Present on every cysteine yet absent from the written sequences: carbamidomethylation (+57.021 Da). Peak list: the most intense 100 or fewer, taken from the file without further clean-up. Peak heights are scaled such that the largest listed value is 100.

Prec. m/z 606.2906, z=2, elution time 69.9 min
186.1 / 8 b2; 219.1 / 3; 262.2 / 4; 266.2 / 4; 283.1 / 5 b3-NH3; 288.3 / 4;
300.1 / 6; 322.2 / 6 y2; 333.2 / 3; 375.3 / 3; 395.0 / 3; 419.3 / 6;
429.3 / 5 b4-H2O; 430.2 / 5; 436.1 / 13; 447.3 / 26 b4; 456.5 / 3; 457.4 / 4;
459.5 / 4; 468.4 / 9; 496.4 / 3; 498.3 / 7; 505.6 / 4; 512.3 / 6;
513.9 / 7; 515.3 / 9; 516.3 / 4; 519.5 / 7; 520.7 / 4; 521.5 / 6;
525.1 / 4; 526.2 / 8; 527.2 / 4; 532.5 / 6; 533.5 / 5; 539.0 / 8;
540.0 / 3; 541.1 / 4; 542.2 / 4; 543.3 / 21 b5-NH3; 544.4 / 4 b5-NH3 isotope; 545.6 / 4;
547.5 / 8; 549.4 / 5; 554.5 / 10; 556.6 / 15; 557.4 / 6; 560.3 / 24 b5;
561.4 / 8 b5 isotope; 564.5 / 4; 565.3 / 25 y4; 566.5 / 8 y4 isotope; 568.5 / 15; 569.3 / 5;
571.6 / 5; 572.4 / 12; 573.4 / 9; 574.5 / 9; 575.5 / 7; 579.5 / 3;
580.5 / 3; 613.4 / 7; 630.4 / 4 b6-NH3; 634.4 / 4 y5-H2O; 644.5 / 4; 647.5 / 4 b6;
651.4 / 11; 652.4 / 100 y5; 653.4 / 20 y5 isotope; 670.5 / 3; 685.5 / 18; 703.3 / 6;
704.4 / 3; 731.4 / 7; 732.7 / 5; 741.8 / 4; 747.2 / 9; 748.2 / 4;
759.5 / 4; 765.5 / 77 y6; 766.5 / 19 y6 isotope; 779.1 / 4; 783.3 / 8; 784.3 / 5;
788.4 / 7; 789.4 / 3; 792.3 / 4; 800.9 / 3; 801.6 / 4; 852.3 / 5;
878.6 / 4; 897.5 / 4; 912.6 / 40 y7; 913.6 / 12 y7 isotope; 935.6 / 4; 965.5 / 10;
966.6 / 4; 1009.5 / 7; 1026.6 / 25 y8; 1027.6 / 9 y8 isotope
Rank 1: NANFLSENFR
ID confidence: 0.90
Other contenders: nothing close
Bond coverage: 6 of 9

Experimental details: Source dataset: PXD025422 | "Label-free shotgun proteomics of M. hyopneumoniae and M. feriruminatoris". Species listed for the study: Mesomycoplasma hyopneumoniae 232 and Mycoplasma feriruminatoris. The sample: strain: 232; material: cells; medium: Hayflick medium without glucose with 0.5% sodium pyruvate; time: 48 h growth. Protein digestion was performed with trypsin. Instrument: LTQ Orbitrap Velos, CID. Fragment m/z values are accurate only to about 0.5.